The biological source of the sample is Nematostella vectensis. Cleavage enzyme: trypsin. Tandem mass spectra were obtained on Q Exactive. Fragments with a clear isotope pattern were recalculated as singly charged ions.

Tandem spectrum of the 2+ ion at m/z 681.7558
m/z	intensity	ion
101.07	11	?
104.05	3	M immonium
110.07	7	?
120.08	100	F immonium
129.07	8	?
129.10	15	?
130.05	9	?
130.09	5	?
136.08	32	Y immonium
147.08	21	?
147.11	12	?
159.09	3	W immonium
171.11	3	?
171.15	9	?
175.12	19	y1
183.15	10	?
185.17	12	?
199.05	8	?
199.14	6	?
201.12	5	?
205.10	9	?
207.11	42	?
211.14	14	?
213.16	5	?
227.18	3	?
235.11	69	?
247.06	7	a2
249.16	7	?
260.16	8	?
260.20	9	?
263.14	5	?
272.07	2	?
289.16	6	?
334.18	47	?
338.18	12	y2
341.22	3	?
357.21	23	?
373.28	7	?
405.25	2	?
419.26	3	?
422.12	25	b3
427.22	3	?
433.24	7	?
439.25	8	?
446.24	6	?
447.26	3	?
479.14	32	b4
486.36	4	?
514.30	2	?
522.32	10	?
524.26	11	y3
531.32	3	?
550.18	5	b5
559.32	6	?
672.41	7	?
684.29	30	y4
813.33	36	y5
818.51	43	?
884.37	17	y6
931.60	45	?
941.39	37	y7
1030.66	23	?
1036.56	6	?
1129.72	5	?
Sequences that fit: {"C[+39.9949]MFGAEC[+57.0215]WYR": "favoured"}